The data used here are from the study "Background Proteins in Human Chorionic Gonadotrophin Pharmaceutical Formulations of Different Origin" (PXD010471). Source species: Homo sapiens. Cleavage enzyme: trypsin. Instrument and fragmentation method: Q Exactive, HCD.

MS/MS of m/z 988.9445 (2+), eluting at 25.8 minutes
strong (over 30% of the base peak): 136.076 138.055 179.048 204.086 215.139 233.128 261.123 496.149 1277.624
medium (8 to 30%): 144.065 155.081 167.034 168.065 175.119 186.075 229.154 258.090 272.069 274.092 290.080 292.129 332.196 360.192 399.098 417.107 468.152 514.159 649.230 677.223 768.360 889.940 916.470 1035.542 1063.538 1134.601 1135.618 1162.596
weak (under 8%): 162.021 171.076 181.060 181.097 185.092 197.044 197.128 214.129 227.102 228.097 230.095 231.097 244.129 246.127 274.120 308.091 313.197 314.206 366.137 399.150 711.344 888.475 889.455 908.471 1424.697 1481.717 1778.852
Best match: GRVPAGQSYFVDFGSTEC(cam) [confident, 99%]
Mods: carbamidomethylation on C18; Molecular formula: C86H125N23O29S; Calculated mass: 1975.8734 Da; Share of listed intensity explained: 25%; Cleavages seen: 10 of 17; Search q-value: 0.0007; From protein: Fibulin-2 (FBLN2, P98095); Position in protein: 81-98; Precursor neutral mass: 1975.874 Da; Residues the ladder does not order: G1-R2, P4-Y9, S15-T16
Assignments:
ion	m/z
y1 +C(cam)	179.048
y2 +E	308.091
b2 +GR	214.129
b3 +V	313.197
b9	916.470
b10 +F	1063.538
b11 +V	1162.596
b12 +D	1277.624
b13 +F	1424.697
b14 +G	1481.717
y2-H2O	290.080
a10	1035.542
a11	1134.601
FGS-H2O internal	274.120
FGS internal	292.129
imm. Y	136.076